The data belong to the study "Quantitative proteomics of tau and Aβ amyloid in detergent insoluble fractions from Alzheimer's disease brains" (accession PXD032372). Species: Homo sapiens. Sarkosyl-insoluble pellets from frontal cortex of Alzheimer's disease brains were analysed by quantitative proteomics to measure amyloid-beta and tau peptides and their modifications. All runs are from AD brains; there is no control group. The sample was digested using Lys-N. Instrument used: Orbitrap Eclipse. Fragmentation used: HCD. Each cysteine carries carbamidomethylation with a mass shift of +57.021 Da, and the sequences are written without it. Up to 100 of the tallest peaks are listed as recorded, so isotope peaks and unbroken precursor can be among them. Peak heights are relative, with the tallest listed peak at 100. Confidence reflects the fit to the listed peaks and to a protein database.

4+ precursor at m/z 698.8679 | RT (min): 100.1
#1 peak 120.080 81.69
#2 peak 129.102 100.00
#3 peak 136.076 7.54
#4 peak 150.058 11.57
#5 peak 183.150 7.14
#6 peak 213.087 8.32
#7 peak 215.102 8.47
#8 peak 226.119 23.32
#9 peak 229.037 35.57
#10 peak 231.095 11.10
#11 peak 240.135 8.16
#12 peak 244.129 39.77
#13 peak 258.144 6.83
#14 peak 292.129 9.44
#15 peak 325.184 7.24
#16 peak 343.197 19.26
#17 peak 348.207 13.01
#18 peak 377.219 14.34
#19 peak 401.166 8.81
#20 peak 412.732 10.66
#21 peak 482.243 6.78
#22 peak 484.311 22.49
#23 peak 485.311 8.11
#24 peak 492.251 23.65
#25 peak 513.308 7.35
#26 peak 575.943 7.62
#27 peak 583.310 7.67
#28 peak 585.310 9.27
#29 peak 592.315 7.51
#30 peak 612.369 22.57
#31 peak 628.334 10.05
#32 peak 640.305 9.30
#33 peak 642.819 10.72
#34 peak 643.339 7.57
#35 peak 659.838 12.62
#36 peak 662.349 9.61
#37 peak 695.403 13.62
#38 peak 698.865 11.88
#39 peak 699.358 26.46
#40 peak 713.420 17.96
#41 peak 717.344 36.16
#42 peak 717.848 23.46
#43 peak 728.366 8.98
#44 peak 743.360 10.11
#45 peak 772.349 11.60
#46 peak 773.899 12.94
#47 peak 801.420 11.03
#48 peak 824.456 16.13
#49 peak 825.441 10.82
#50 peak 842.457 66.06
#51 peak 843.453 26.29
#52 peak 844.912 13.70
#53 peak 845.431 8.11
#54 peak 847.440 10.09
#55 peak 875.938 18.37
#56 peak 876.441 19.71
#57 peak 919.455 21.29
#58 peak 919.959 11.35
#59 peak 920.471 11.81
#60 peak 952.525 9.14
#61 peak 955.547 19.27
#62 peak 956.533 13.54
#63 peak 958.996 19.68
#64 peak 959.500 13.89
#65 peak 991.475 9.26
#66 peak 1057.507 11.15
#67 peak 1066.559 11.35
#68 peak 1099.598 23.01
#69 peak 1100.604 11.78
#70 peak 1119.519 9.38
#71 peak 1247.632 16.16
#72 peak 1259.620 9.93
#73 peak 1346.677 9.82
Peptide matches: {"KELLQTELSGFLDAQKDVDAVDKVM": "very high"}
Modifications: none
Calculated monoisotopic mass: 2791.4314 Da
Precursor mass error: +4.0 ppm
Share of listed intensity explained: 65%
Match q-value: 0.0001
Protein's organism: Homo sapiens
Precursor neutral mass: 2791.442 Da
Peak annotations:
120.080 immonium F
842.457 b7
244.129 internal-KD
717.344 y13^2
843.453 b7 isotope
492.251 y4
717.848 y13^2 isotope
1099.598 b10
612.369 b5
484.311 b4
919.455 y17^2
876.441 y16^2 isotope
958.996 b17^2
955.547 b8
343.197 internal-LQT
875.938 y16^2
713.420 b6
1247.632 y11
824.456 b7-H2O
377.219 y3
959.500 b17^2 isotope
695.403 b6-H2O
348.207 b6-H2O^2
773.899 y14^2
659.838 y12^2
698.865 precursor^4
1100.604 b10 isotope
150.058 y1
919.959 y17^2 isotope
231.095 internal-TE
825.441 b7-NH3
412.732 b7-H2O^2
847.440 y15^2
1259.620 y23-NH3^2
662.349 y6
292.129 internal-SGF
991.475 y9
401.166 internal-DVDA
215.102 internal-DV
213.087 internal-TE-H2O
240.135 b2-H2O
485.311 b4 isotope
325.184 internal-LQT-H2O
258.144 b2